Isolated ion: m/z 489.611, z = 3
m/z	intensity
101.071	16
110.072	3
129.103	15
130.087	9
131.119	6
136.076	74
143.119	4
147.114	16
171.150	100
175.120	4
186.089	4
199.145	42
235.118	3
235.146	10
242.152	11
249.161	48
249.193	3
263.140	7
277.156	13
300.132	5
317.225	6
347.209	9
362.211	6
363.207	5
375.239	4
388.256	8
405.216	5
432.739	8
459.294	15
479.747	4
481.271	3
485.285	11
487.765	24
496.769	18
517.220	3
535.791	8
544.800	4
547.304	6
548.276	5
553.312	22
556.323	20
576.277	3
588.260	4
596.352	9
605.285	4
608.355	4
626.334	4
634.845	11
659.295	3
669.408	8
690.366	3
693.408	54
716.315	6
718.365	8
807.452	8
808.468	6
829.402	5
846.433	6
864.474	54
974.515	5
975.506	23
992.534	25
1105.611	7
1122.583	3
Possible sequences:
  VVYLQGNPHAAGIK 0.99
Molecular formula: C67H107N19O18
Calculated monoisotopic mass: 1465.8041 Da
Share of listed intensity explained: 79%
Backbone bonds with an ion: 10 of 13
Protein match: Thiosulfate reductase (C3Y92_16355, A0A4P6HN92)
Location: 28-41
Neutral mass: 1465.811 Da
Order not fixed by the main ion series: A11-I13
Matched peaks:
101.071	16	Q immonium
110.072	3	H immonium
129.103	15	y1-18
130.087	9	y1-17
131.119	6	?
136.076	74	Y immonium
143.119	4	?
147.114	16	y1
171.150	100	a2
175.120	4	?
186.089	4	int QG
199.145	42	b2
235.118	3	int PH
235.146	10	int VY-28
242.152	11	int LQ
249.161	48	int YL-28
249.193	3	?
263.140	7	int VY
277.156	13	int YL
300.132	5	int QGN
317.225	6	?
347.209	9	y7^2+
362.211	6	b3
363.207	5	?
375.239	4	?
388.256	8	y4
405.216	5	int YLQ
432.739	8	y9^2+
459.294	15	y5
479.747	4	?
481.271	3	?
485.285	11	?
487.765	24	?
496.769	18	y10^2+
517.220	3	?
535.791	8	?
544.800	4	y11-17^2+
547.304	6	int PHAAGI
548.276	5	?
553.312	22	y11^2+
556.323	20	?
576.277	3	?
588.260	4	?
596.352	9	y6
605.285	4	?
608.355	4	?
626.334	4	y12-17^2+
634.845	11	y12^2+
659.295	3	?
669.408	8	?
690.366	3	?
693.408	54	y7
716.315	6	?
718.365	8	?
807.452	8	y8
808.468	6	?
829.402	5	?
846.433	6	?
864.474	54	y9
974.515	5	?
975.506	23	y10-17
992.534	25	y10
1105.611	7	y11
1122.583	3	?

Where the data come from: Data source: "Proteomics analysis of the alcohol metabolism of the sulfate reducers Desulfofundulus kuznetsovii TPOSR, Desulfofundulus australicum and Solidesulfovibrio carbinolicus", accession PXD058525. Conditions of this sample: material: cells; genotype: wild type; treatment: electron donor: methanol; dose: 20 mM; medium: sulfate basal medium with cobalt and vitamin B12; time: mid-exponential phase. Protease for the digest: trypsin. The peptide ions were fragmented by HCD; the mass spectrometer was Orbitrap Exploris 480.